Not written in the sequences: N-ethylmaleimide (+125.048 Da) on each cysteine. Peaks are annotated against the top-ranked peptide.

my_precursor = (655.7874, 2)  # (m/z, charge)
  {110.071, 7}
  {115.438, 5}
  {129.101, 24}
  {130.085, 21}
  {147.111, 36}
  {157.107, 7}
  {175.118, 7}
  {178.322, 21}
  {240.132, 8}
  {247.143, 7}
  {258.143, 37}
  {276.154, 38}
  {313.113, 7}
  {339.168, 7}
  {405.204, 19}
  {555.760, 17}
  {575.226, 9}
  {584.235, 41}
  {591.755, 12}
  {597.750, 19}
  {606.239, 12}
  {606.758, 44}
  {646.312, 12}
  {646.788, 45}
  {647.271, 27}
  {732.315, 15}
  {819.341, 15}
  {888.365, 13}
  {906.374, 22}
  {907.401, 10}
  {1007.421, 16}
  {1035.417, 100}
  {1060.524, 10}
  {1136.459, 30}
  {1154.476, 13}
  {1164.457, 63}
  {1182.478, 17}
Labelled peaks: y1-H2O = 129.101, y1-NH3 = 130.085, y1 = 147.111, y2-H2O = 258.143, y2 = 276.154, prec-H2O++ = 646.788, prec-NH3++ = 647.271, b5 = 732.315, b6 = 819.341, b7-H2O = 888.365, b7 = 906.374, a8 = 1007.421, b8 = 1035.417, y9-H2O = 1136.459, b9 = 1164.457
Suggested sequence: RWEEMSSEEK (prob. 99%)
Molecular formula: C54H83N15O21S; Monoisotopic mass: 1309.5609 Da; Mass error: -0.5 ppm; Intensity explained: 62%; Measured neutral mass: 1309.560 Da; Order not shown by the fragments: R1-M5

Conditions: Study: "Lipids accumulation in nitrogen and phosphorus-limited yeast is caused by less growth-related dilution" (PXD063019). The study's record names Yarrowia lipolytica and Rhodotorula toruloides. Cryomilled cells lysed in SDS, reduced, NEM-alkylated, methanol-chloroform precipitated, UPS2 spiked, LysC/trypsin digested, medium-pH reverse-phase fractionated into 24 fractions; label-free DDA on nLC-1200 with Orbitrap Fusion Lumos, 90-min gradient. Sample conditions: strain: IFO0880; material: cells; method: label-free data-dependent acquisition, Orbitrap Fusion Lumos. Protease used: trypsin. Fragmentation used: HCD.